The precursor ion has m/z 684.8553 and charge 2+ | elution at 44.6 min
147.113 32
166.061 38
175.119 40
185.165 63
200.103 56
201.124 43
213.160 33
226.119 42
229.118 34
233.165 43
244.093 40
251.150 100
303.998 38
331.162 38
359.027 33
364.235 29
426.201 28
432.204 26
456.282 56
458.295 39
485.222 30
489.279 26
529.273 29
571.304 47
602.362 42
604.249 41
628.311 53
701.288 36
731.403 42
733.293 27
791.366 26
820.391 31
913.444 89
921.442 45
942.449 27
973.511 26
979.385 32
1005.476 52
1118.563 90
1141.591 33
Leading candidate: IHLNSQFPGAER
Chance of being right: 90%
Lower-ranked matches: none close
Calculated monoisotopic mass: 1367.6946 Da | Cleavages seen: 5 of 11 | From protein: Selenocysteine lyase (SCLY, A2VDS1) | Residues: 335-346 | Taxon: Bos taurus | Precursor neutral mass: 1367.696 Da | Residues whose order the peaks leave open: N4-F7, P8-E11
What each peak is:
147.113 32 ?
166.061 38 ?
175.119 40 y1
185.165 63 ?
200.103 56 ?
201.124 43 ?
213.160 33 ?
226.119 42 internal-PGA
229.118 34 ?
233.165 43 ?
244.093 40 ?
251.150 100 b2
303.998 38 ?
331.162 38 ?
359.027 33 ?
364.235 29 b3
426.201 28 ?
432.204 26 ?
456.282 56 ?
458.295 39 ?
485.222 30 ?
489.279 26 ?
529.273 29 y5
571.304 47 ?
602.362 42 ?
604.249 41 ?
628.311 53 y11^2
701.288 36 ?
731.403 42 ?
733.293 27 ?
791.366 26 ?
820.391 31 ?
913.444 89 ?
921.442 45 ?
942.449 27 ?
973.511 26 ?
979.385 32 ?
1005.476 52 y9
1118.563 90 y10
1141.591 33 ?

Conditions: The sample originates from Bos taurus. Conditions of this sample: material: testes parenchyma. The digest was prepared with trypsin. Mass spectrometer: Q Exactive. Fragmentation method: HCD.